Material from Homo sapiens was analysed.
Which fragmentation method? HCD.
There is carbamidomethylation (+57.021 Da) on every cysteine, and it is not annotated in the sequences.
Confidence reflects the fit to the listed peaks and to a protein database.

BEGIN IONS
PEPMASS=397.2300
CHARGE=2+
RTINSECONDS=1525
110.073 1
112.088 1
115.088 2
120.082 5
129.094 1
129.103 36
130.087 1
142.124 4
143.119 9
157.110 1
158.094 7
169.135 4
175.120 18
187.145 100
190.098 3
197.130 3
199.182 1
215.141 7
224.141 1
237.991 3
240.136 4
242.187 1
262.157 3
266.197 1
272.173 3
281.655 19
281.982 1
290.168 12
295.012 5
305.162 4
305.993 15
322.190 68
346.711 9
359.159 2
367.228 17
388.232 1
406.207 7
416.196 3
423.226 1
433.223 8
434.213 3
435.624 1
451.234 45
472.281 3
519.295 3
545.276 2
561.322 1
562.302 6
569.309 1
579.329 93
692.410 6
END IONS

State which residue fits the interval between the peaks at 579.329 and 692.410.
The step is 113.081; leucine or isoleucine (L/I) has residue mass 113.084 and matches it.

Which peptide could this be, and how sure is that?
TLKEFR
P(correct): 0.90

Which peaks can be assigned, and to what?
| m/z | ion |
|---|---|
| 187.145 | a2 |
| 579.329 | y4 |
| 322.190 | y2 |
| 451.234 | y3 |
| 281.655 | y4-NH3^2 |
| 175.120 | y1 |
| 290.168 | y4^2 |
| 346.711 | y5^2 |
| 433.223 | y3-H2O |
| 215.141 | b2 |
| 158.094 | y1-NH3 |
| 562.302 | y4-NH3 |
| 692.410 | y5 |
| 120.082 | F immonium |
| 305.162 | y2-NH3 |
| 197.130 | b2-H2O |
| 472.281 | b4 |
| 388.232 | parent-H2O^2 |
| 112.088 | R-NH3 immonium |
| 157.110 | y1-H2O |
| 561.322 | y4-H2O |
| 242.187 | internal-LK |

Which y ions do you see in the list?
y1, y2, y3, y4 and y5.

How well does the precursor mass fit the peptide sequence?
The theoretical m/z is 397.2320, which gives an error of -5.0 ppm.